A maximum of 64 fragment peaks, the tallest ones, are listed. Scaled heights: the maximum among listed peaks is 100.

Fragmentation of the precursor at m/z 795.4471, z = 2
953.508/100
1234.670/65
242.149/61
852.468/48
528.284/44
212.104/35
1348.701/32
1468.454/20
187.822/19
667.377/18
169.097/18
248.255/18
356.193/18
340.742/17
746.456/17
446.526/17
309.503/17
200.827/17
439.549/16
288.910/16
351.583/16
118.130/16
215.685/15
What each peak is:
* 528.28 = y4
* 852.47 = y8
* 953.51 = y9 +T
* 1234.67 = y12 +PAI
* 242.15 = b2 +LQ
* 356.19 = b3 +N
* 169.10 = int. PA
* 212.10 = int. NP
Sequence: LQNPAITGPAVPYSR[Label:13C(6)]
Probability correct: 80%
Observed mass: 1588.880 Da

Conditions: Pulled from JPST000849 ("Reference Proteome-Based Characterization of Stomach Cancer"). Sample: Homo sapiens. Recorded for this sample: strain: SNU-1; material: cells; health: stomach cancer; fraction: fraction 7. Protein cleavage by trypsin. Fragmentation was carried out by HCD, with Q Exactive as the instrument.